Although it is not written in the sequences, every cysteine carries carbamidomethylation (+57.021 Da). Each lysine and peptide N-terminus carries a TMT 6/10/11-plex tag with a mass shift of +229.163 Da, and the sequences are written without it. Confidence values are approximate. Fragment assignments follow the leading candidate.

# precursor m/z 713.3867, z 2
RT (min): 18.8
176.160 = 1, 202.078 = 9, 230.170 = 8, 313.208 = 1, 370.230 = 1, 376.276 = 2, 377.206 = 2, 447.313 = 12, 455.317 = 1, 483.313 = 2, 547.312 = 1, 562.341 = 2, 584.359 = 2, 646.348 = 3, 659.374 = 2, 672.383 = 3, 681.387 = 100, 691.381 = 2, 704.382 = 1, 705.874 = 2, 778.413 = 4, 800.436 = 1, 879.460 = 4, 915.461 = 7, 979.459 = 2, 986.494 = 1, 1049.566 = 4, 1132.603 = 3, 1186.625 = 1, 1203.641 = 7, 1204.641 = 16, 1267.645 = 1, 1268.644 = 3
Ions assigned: y1 = 376.276; y2 = 447.313; y3 = 562.341; y4 = 691.381; y5 = 778.413; y6 = 879.460; y8 = 1049.566; b1 = 377.206; b3 = 547.312; b7 = 979.459; b2-CH4SO = 370.230; b3-CH4SO = 483.313; b4-CH4SO = 584.359; b6-CH4SO = 800.436; b7-CH4SO = 915.461; b8-CH4SO = 986.494; prec-CH4SO^2 = 681.387; prec-H2O^2 = 704.382; cleaved tag = 230.170
Candidate sequences:
1) M[+15.9949]GLTSEDAK	0.99
Modified residues: oxidation on M1 | Formula: C54[13C]8H106N12[15N]2O21S | Theoretical neutral mass: 1424.7587 Da | Matched intensity: 75% | Cleavages seen: 7 of 8 | Measured neutral mass: 1424.759 Da | Cleavage: one end was not made by the enzyme | Residues whose order the peaks leave open: G2-L3

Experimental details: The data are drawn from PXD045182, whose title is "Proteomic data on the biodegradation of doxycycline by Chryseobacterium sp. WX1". Organism of origin: Chryseobacterium sp. P567. The sample: strain: WX1; material: cells; time: 24 h; medium: doxycycline degradation medium. Proteins were digested with trypsin. Instrument = Orbitrap Exploris 480; fragmentation = HCD.